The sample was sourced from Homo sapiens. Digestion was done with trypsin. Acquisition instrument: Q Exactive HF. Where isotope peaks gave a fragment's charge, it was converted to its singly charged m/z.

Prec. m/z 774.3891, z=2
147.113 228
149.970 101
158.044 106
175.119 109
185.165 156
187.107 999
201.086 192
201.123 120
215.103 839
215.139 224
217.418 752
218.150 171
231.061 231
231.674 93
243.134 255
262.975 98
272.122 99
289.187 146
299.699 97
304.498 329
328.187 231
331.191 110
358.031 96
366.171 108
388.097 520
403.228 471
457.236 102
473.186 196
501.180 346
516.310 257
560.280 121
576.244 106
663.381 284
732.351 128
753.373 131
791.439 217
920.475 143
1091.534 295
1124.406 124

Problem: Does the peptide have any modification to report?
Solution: None to report.

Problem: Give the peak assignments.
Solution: 147.11: y1, 187.11: a2, 201.12: y2-17, 215.10: b2, 215.14: int. LE-28, 218.15: y2, 243.13: int. LE, 289.19: y3, 328.19: b3, 403.23: y4, 457.24: b4, 516.31: y5, 663.38: y6, 791.44: y7, 920.48: y8, 1091.53: y10

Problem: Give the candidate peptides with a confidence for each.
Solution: DVLEGNEQFINAAK
Reliability: very high, 99%

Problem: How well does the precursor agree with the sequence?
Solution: The expected m/z is 774.3886, making the error +0.6 ppm.

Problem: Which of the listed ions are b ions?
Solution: b2, b3 and b4.

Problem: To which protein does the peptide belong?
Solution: Trypsin (P00761, Sus scrofa), residues 64 to 77.